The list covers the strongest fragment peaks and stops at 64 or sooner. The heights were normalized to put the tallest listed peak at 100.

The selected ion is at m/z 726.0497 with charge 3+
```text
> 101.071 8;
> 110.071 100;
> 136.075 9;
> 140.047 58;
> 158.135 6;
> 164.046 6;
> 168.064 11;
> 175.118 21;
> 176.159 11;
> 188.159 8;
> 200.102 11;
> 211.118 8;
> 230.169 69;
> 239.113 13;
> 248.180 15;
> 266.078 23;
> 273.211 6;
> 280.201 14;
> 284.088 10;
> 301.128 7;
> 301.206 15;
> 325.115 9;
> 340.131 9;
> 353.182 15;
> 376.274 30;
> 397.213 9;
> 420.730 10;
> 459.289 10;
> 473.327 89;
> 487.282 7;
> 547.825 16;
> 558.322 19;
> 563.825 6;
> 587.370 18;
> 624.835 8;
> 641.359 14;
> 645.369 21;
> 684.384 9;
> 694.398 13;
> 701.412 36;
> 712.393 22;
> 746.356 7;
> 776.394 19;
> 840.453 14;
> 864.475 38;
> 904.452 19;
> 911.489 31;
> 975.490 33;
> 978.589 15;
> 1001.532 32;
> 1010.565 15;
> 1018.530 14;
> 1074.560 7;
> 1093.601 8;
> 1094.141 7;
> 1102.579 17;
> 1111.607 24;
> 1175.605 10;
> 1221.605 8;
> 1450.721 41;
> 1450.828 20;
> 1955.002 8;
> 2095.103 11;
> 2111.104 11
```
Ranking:
1. (tmt)-AWAM(ox)AQAVTHYNNPK(tmt), 0.99
PTMs: a TMT 6/10/11-plex tag on the N-terminus, oxidation on M4 and a TMT 6/10/11-plex tag on K15
Chemical formula: C92[13C]8H152N24[15N]2O26S
Calculated monoisotopic mass: 2175.1301 Da
Precursor error: -1.3 ppm
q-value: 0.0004
Protein's organism: Nematostella vectensis
Ions assigned: 376.274: y1; 473.327: y2; 587.370: y3; 701.412: y4; 864.475: y5; 1001.532: y6; 1102.579: y7; 301.206: b1; 487.282: b2; 558.322: b3; 776.394: b5; 904.452: b6; 975.490: b7; 1074.560: b8; 1175.605: b9; 684.384: y4-NH3; 641.359: b4-CH4SO; 712.393: b5-CH4SO; 840.453: b6-CH4SO; 911.489: b7-CH4SO; 1010.565: b8-CH4SO; 1111.607: b9-CH4SO; 273.211: a1; 459.289: a2; 200.102: AQ internal; 211.118: TH-CO internal; 239.113: TH internal; 301.128: HY internal; 101.071: imm(Q); 110.071: imm(H); 136.075: imm(Y); 230.169: whole tag

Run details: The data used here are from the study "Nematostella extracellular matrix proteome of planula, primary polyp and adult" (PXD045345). Sample from Nematostella vectensis. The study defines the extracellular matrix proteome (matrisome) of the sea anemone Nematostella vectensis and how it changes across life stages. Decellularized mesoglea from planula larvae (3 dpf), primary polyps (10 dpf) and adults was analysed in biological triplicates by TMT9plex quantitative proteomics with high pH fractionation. The sample: material: decellularized mesoglea (extracellular matrix). Peptides were generated by digestion with trypsin. Instrument used: Q Exactive.